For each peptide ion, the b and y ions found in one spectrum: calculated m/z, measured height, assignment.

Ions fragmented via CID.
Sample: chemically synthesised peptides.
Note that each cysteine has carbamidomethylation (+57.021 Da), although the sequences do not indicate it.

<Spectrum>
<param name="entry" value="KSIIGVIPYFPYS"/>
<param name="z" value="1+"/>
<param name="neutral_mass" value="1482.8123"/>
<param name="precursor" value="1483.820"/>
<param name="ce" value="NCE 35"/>
<productMz>442.3024 499.3239 513.2344 598.3923 676.2977 711.4763 773.3505 808.5291 886.4345 971.5924 985.5029 1042.5244 1118.6609 1155.6085 1215.7136 1268.6925 1355.7246 1378.7770</productMz>
<RelativeIntensity>2 1 6 14 3 100 27 4 17 17 1 2 79 2 2 1 1 5</RelativeIntensity>
<ann>"b4" "b5" "y4" "b6" "y5" "b7" "y6" "b8" "y7" "b9" "y8" "y9" "b10" "y10" "b11" "y11" "y12" "b12"</ann>
</Spectrum>

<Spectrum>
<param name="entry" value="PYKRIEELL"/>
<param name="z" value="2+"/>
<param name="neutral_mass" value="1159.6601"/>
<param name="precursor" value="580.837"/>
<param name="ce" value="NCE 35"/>
<productMz>245.1860 261.1234 374.2286 389.2183 394.2267 450.7793 458.7480 503.2711 515.2900 532.3110 545.3195 658.4035 772.4564 787.4461 900.5513 916.4887 1029.5728 1063.6146</productMz>
<RelativeIntensity>3 5 1 1 2 6 11 1 100 2 4 3 5 8 11 6 3 2</RelativeIntensity>
<ann>"y2" "b2" "y3" "b3" "b6(2+)" "y7(2+)" "b7(2+)" "y4" "b8(2+)" "y8(2+)" "b4" "b5" "y6" "b6" "y7" "b7" "b8" "y8"</ann>
</Spectrum>

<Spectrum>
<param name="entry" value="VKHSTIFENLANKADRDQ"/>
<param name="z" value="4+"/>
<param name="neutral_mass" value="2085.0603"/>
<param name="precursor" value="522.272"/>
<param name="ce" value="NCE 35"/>
<productMz>147.0764 183.1184 185.1079 228.1707 262.1034 267.1194 271.8254 277.1583 302.6379 306.4860 333.7003 344.1807 352.8539 365.2296 366.6854 382.1950 390.5486 407.2345 414.2277 418.2045 423.7068 425.2092 452.2420 452.2616 459.2254 471.7558 474.2320 494.9403 515.7675 528.7773 533.2314 545.6093 553.3093 556.9617 572.7889 574.6199 585.3193 604.2686 620.3063 620.8379 637.3102 647.3376 663.0046 666.3933 677.8593 710.8444 732.3635 741.9068 767.3864 777.4254 813.4617 817.9103 846.4064 861.4263 912.9894 917.4435 929.9557 942.5043 970.5029 1030.5276 1056.5472 1144.5706 1169.6313 1240.6685</productMz>
<RelativeIntensity>1 1 1 3 1 1 1 5 4 1 15 1 1 2 4 1 1 13 1 4 6 1 2 2 27 13 31 1 6 3 8 1 3 1 37 1 8 18 23 23 54 7 6 12 6 100 2 4 13 1 2 1 2 1 1 1 1 1 1 1 1 1 1 1</RelativeIntensity>
<ann>"y1" "b3(2+)" "b5(3+)" "b2" "y2" "y4(2+)" "b7(3+)" "b5(2+)" "y5(2+)" "y8(3+)" "b6(2+)" "y9(3+)" "b9(3+)" "b3" "y6(2+)" "y10(3+)" "b10(3+)" "b7(2+)" "b11(3+)" "y3" "y7(2+)" "y11(3+)" "b12(3+)" "b4" "y8(2+)" "b8(2+)" "y12(3+)" "b13(3+)" "y9(2+)" "b9(2+)" "y4" "y14(3+)" "b5" "b15(3+)" "y10(2+)" "y15(3+)" "b10(2+)" "y5" "y16(3+)" "b11(2+)" "y11(2+)" "b17(3+)" "y17(3+)" "b6" "b12(2+)" "y12(2+)" "y6" "b13(2+)" "y13(2+)" "b14(2+)" "b7" "y14(2+)" "y7" "y15(2+)" "b16(2+)" "y8" "y16(2+)" "b8" "b17(2+)" "y9" "b9" "y10" "b10" "b11"</ann>
</Spectrum>

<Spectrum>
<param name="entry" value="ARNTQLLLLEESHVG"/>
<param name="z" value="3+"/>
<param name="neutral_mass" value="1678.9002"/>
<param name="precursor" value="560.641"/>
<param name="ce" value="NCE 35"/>
<productMz>175.1077 200.1030 222.1217 228.1455 286.1510 312.1666 329.1456 342.6930 385.6876 399.1987 399.2350 442.2296 443.2361 455.7771 498.7717 512.3191 528.2413 571.2947 576.8404 619.3430 641.3617 657.2839 684.8777 753.4072 770.3679 797.4628 802.9414 883.4520 910.5469 996.5360 1023.6309</productMz>
<RelativeIntensity>2 1 1 2 26 6 1 6 8 12 12 5 4 25 6 31 22 2 3 1 10 17 15 100 14 4 5 5 7 1 1</RelativeIntensity>
<ann>"y2" "y4(2+)" "b4(2+)" "b2" "b5(2+)" "y3" "y6(2+)" "b6(2+)" "y7(2+)" "y4" "b7(2+)" "y8(2+)" "b4" "b8(2+)" "y9(2+)" "b9(2+)" "y5" "b5" "b10(2+)" "y11(2+)" "b11(2+)" "y6" "b12(2+)" "b13(2+)" "y7" "b7" "b14(2+)" "y8" "b8" "y9" "b9"</ann>
</Spectrum>